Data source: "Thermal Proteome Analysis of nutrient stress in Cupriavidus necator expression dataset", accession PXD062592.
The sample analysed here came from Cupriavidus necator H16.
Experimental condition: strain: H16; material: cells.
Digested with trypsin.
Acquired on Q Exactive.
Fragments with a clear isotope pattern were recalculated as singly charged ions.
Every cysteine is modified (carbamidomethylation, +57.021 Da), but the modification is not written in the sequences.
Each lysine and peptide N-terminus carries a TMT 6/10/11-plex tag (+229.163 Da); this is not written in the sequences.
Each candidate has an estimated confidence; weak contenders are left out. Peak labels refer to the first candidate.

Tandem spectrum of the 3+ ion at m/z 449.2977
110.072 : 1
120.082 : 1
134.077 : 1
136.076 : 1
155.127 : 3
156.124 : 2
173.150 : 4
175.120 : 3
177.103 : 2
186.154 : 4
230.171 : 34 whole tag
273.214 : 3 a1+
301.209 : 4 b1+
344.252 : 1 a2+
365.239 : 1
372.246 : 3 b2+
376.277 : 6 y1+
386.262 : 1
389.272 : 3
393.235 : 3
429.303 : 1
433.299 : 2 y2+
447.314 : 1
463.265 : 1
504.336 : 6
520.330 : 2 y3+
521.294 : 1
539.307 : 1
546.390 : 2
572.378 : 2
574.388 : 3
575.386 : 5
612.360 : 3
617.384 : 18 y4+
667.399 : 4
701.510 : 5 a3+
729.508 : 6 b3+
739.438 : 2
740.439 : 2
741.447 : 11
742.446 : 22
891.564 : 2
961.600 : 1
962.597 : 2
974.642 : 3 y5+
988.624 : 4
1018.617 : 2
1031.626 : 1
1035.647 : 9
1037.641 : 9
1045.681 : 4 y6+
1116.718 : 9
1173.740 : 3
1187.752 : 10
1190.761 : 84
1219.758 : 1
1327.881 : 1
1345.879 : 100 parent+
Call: AAKPSGK
Conf.: 90%
Monoisotopic mass: 1344.8698 Da
Intensity explained: 45%
From protein: C-terminal processing peptidase-3, periplasmic (ctp, Q0KET9)
Species: Cupriavidus necator
Observed mass: 1344.871 Da
Order not shown by the fragments: none